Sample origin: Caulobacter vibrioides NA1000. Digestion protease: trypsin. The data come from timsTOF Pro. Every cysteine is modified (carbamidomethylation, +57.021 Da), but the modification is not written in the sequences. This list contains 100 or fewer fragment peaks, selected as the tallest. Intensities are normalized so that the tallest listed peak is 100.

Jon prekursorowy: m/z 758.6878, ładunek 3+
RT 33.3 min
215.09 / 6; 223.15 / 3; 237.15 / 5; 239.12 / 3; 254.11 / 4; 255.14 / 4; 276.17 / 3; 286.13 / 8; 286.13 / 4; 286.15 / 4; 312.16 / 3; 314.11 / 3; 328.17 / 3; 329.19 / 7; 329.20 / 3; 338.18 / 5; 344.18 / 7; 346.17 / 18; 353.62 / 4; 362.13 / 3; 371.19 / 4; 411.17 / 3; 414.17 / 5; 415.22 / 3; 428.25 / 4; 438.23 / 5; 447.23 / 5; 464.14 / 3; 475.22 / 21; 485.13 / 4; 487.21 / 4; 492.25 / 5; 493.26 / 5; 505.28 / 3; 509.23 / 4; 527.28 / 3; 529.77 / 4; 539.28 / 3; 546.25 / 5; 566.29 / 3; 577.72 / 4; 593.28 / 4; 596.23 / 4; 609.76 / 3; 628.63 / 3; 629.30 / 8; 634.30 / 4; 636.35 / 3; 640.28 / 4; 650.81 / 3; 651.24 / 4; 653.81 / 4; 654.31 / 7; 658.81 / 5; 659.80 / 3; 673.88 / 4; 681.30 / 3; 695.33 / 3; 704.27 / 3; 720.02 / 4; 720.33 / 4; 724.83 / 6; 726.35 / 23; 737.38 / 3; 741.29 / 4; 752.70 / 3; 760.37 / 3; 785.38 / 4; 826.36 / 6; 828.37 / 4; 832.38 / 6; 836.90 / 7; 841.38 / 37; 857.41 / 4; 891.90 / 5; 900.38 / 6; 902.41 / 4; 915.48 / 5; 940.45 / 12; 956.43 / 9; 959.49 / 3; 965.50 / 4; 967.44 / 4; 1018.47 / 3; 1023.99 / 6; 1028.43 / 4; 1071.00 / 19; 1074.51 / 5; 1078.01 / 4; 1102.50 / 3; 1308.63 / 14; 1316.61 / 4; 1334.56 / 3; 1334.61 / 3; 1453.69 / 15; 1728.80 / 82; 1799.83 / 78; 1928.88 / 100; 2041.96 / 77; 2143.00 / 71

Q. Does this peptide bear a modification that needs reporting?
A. No modification to report.

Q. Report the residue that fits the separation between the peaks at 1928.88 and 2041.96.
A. The residue matching the gap of 113.08 is leucine or isoleucine (L/I), residue mass 113.08.

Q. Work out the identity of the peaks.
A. 329.19 (y3 +GPR), 492.25 (y4 +Y), 726.35 (y6 +AY), 841.38 (y7 +D), 940.45 (y8 +V), 629.30 (y11(2+) +PGY), 1728.80 (y15), 1799.83 (y16 +A), 1928.88 (y17 +E), 2041.96 (y18 +L), 2143.00 (y19 +T), 346.17 (b3 +MTL), 475.22 (b4 +E), 546.25 (b5 +A), 509.23 (b9(2+)), 1334.61 (b12 +PGY), 891.90 (b16(2+)), 255.14 (y2-17), 312.16 (y3-17), 956.43 (y17-17(2+)), 215.09 (b2-18), 328.17 (b3-18), 1316.61 (b12-18), 658.81 (b12-18(2+)), 447.23 (a4), 752.70 (precursor-18(3+)), 286.15 (int. ER), 344.18 (int. TLE), 415.22 (int. TLEA)

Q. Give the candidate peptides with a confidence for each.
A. MTLEAGEREPGYVDAYYGPR 0.99

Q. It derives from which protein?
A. DUF885 domain-containing protein (CCNA_03382, A0A0H3CCY9), residues 41 to 60.